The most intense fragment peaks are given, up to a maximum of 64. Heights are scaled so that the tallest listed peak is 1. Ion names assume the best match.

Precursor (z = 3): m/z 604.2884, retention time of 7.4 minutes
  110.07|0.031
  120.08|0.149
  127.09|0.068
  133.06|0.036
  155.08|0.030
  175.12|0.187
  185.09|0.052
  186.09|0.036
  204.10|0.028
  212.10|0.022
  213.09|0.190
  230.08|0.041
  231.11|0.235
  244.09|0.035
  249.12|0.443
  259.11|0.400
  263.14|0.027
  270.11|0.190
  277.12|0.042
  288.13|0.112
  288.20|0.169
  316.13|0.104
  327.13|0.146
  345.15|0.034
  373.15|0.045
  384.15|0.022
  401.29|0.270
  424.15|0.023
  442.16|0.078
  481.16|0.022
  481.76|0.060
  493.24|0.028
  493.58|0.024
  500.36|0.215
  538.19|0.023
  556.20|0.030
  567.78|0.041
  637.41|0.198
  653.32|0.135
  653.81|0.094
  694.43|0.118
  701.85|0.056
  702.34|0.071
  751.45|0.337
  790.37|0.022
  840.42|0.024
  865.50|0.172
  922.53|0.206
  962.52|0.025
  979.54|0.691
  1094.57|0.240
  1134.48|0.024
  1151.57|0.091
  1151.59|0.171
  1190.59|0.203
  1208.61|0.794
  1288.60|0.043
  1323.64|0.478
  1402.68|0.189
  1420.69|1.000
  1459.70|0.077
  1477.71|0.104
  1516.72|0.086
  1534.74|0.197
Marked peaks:
- 175.12: y1 +R
- 288.20: y2 +L
- 401.29: y3 +I
- 500.36: y4 +V
- 637.41: y5 +H
- 694.43: y6 +G
- 751.45: y7 +G
- 865.50: y8 +N
- 922.53: y9 +G
- 979.54: y10 +G
- 1094.57: y11 +D
- 1151.59: y12 +G
- 1208.61: y13 +G
- 1323.64: y14 +D
- 1420.69: y15 +P
- 1477.71: y16 +G
- 493.24: y16+++
- 1534.74: y17 +G
- 277.12: b2 +EF
- 962.52: y10-NH3
- 481.76: y10-NH3++
- 567.78: y12-NH3++
- 653.32: y14-H2O++
- 653.81: y14-NH3++
- 1402.68: y15-H2O
- 701.85: y15-H2O++
- 702.34: y15-NH3++
- 1459.70: y16-H2O
- 1516.72: y17-H2O
- 259.11: b2-H2O
- 316.13: b3-H2O
- 373.15: b4-H2O
- 249.12: a2
- 127.09: int GP-CO
- 155.08: int GP
- 185.09: int PD-CO
- 212.10: int GGP
- 213.09: int PD
- 230.08: int DGG
- 270.11: int GPD
- 327.13: int GGPD
- 442.16: int PDGGD
- 110.07: immonium H
- 120.08: immonium F
Best candidate: EFGGPDGGDGGNGGHVILR, probability 0.99
Theoretical neutral mass: 1809.8394 Da; Matched intensity: 89%; Cleavages seen: 17 of 18; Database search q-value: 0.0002; Measured neutral mass: 1809.843 Da

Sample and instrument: Conditions of this sample: material: cells. Digestion of the proteins employed trypsin. The mass spectrometer was Orbitrap Fusion Lumos.